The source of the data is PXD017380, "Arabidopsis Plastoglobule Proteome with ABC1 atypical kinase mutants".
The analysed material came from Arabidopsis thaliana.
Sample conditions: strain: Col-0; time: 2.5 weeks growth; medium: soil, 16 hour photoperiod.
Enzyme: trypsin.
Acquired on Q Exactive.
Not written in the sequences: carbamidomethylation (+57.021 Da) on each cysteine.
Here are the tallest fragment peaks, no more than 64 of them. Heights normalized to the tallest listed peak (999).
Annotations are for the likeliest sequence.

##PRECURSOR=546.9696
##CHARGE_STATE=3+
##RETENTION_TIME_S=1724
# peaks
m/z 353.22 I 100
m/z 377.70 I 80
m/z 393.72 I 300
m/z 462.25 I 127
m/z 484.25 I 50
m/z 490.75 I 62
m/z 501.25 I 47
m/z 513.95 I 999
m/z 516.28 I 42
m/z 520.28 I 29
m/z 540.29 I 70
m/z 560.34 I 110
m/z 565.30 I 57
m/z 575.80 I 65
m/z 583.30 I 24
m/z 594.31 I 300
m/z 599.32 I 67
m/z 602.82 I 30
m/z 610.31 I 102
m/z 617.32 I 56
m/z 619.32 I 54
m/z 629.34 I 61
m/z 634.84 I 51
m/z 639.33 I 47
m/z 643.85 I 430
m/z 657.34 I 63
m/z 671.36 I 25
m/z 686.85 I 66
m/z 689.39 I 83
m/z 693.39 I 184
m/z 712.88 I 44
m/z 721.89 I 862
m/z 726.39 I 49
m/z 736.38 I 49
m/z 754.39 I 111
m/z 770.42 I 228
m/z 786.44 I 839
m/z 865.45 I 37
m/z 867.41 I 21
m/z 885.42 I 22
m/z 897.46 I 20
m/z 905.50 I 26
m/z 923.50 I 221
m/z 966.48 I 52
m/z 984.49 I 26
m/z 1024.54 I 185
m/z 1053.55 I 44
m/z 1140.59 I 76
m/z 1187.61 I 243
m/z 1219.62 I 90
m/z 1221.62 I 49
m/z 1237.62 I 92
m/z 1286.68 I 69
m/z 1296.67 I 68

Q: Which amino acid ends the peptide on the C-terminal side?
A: Lysine, i.e. K.

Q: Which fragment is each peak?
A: 560.34 [y6] | 689.39 [y7] | 786.44 [y8] | 393.72 [y8^2+] | 923.50 [y9] | 462.25 [y9^2+] | 1024.54 [y10] | 1187.61 [y11] | 594.31 [y11^2+] | 1286.68 [y12] | 643.85 [y12^2+] | 693.39 [y13^2+] | 721.89 [y14^2+] | 770.42 [y15^2+] | 513.95 [y15^3+] | 353.22 [b4] | 540.29 [b10^2+] | 905.50 [y9-H2O] | 634.84 [y12-H2O^2+] | 712.88 [y14-H2O^2+] | 516.28 [internal PGVVY]

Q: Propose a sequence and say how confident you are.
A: VPGVVYTHPEVASVGK
Confidence in the match: 99%